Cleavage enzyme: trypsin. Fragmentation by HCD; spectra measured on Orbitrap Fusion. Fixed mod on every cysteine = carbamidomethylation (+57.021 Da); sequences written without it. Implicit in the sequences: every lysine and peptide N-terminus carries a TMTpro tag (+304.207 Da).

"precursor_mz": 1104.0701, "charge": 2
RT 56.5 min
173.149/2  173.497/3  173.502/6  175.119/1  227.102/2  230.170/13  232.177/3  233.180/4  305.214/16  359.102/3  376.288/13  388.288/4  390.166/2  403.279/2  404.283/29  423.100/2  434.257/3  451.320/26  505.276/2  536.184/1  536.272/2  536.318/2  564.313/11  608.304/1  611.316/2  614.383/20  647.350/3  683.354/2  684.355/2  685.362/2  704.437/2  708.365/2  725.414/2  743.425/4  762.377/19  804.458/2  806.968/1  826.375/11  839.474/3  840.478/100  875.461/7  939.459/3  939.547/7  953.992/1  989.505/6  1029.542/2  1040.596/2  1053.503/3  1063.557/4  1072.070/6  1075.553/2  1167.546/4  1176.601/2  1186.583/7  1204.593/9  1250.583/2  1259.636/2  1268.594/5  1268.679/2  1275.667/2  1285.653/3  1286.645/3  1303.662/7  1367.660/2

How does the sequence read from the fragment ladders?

The uncharged mass of the precursor at m/z 1104.0701 (2+) is 2206.126 Da.

y series from the C-terminal end, starting value H2O + H+ (19.018):
y1 451.320: +432.302 = K(+304.21)
y2 614.383: +163.063 = Y
y3 743.425: +129.042 = E
y4 840.478: +97.053 = P
y5 939.547: +99.069 = V
y6 1040.596: +101.049 = T
y8 1268.679: +228.083 = a gap (could be M + P, or N + N, in either order)
Delta mass, final y ion to intact peptide (MH+): 938.45 = a gap of unknown composition

b ions: N-terminus first, starting mass one proton (1.007):
b1 404.283: +403.276 = V with the terminal +304.21
b2 564.313: +160.030 = C(+57.02)
b4 826.375: +262.062 = a gap (could be D + M(+15.99), or M + M, in either order)
b5 939.459: +113.084 = L/I
b6 1053.503: +114.044 = N
b7 1167.546: +114.043 = N
b8 1268.594: +101.048 = T
b9 1367.660: +99.066 = V

Result: VC<gap 262.062>LNNTVPEYK, incomplete where a mass is shown. Mass does not tell L from I, so L stands for either.

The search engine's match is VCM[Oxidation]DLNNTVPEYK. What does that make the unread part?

262.062: M[Oxidation]D, 262.062 by calculation
Peptide mass: 2206.126 Da (calculated).

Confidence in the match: 99%
Assigned peaks:
- 227.102: internal PE
- 305.214: intact tag
- 376.288: a1+
- 390.166: internal PEY
- 404.283: b1+
- 423.100: internal CM[Oxidation]D
- 451.320: y1+
- 536.184: internal CM[Oxidation]DL
- 536.318: a2+
- 564.313: b2+
- 614.383: y2+
- 647.350: b3-CH4SO+
- 683.354: a3+
- 725.414: y3-H2O+
- 743.425: y3+
- 762.377: b4-CH4SO+
- 826.375: b4+
- 840.478: y4+
- 875.461: b5-CH4SO+
- 939.459: b5+
- 939.547: y5+
- 989.505: b6-CH4SO+
- 1040.596: y6+
- 1053.503: b6+
- 1072.070: prec-CH4SO++
- 1167.546: b7+
- 1204.593: b8-CH4SO+
- 1250.583: b8-H2O+
- 1268.594: b8+
- 1268.679: y8+
- 1303.662: b9-CH4SO+
- 1367.660: b9+